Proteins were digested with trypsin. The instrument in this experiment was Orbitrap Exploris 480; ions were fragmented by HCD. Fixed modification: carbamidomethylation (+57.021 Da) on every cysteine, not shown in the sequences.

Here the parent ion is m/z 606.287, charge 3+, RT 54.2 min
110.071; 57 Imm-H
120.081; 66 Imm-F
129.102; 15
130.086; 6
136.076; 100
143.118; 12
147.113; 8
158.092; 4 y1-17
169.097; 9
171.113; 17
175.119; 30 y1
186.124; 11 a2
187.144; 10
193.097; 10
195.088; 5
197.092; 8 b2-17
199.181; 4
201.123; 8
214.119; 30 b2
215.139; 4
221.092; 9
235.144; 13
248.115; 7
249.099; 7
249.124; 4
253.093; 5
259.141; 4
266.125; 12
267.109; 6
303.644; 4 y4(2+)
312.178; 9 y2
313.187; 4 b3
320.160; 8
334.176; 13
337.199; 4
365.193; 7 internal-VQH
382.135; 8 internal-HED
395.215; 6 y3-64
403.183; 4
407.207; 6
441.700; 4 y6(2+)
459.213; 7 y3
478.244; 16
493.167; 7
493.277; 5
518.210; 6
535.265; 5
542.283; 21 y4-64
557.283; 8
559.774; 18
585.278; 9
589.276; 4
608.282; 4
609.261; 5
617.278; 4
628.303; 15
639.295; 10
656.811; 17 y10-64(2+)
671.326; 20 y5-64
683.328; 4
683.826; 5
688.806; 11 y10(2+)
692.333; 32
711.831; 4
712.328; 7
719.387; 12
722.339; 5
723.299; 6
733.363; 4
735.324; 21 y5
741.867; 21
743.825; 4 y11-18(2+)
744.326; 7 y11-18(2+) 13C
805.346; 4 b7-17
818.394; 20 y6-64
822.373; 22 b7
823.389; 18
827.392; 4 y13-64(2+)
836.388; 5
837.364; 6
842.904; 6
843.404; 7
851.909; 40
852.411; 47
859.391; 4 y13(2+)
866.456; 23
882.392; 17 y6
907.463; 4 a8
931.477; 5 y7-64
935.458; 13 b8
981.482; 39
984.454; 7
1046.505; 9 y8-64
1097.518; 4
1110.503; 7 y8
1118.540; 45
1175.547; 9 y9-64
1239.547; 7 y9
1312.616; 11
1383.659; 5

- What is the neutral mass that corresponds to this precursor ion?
  It is 1815.839 Da, since (m/z − 1.00728) × 3 gives that value.

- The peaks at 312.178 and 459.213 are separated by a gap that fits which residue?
  The gap comes to 147.035. The residue that fits is methionine (M) with oxidation, residue mass 147.035.

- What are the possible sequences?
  {"VNVQHEDIFEFM(ox)HR": 0.99}
Apparently also in the isolation window: IGYVAGHHDFIQAMTR, charge 3, m/z 605.97; its peaks: b2 171.113 | b3 334.176 | y3 407.207 | y4 478.244 | y6 719.387 | y7 866.456 | y8 981.482 | b10 1097.518 | y9 1118.540 | y11 1312.616 | y12 1383.659